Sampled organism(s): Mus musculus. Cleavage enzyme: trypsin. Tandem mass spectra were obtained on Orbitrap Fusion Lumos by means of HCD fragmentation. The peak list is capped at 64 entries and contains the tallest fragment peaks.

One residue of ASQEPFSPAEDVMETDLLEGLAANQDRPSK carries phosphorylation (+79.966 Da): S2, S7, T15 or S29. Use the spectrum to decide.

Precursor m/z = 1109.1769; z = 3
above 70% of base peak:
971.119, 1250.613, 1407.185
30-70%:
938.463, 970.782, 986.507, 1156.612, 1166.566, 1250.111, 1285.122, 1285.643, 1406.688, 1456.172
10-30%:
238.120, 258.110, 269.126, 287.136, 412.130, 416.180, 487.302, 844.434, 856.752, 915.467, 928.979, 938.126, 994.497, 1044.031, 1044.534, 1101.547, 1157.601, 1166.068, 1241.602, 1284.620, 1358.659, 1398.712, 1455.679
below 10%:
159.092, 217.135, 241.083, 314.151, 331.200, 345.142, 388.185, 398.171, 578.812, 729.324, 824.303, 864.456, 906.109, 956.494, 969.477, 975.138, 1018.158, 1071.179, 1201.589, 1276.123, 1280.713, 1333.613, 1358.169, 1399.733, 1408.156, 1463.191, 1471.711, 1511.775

Placement on S7 fits b3+ at 287.136, b4+ at 416.180 and y26++ at 1455.679; placement on S2 does not. Fits S7, not T15: y20++ at 1101.547, y21++ at 1166.068 and y23++ at 1250.111. When tested against y9+ at 986.507, y11+ at 1156.612 and y23++ at 1250.111, the placement at S7 holds and the placement at S29 does not. The modification sits at S7, so the peptide is ASQEPFS(+79.97)PAEDVMETDLLEGLAANQDRPSK.

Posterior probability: 0.99
Fragment ions: 258.11: internal QE, 269.13: b3-H2O+, 287.14: b3+, 331.20: y3+, 345.14: internal SQE, 388.19: a4+, 398.17: b4-H2O+, 412.13: internal PFS(+79.97), 416.18: b4+, 487.30: y4+, 578.81: y11++, 729.32: b7-H3PO4+, 844.43: y7+, 864.46: y16++, 915.47: y8+, 928.98: y17++, 969.48: y9-NH3+, 986.51: y9+, 994.50: y18++, 1044.03: y19++, 1044.53: y19++ 13C, 1101.55: y20++, 1156.61: y11+, 1166.07: y21++, 1166.57: y21++ 13C, 1201.59: y22++, 1241.60: y23-NH3++, 1250.11: y23++, 1250.61: y23++ 13C, 1284.62: y24-H3PO4++, 1285.12: y24-H3PO4++ 13C, 1333.61: y24++, 1358.17: y25-H3PO4++, 1406.69: y26-H3PO4++, 1407.19: y26-H3PO4++ 13C, 1455.68: y26++, 1456.17: y26++ 13C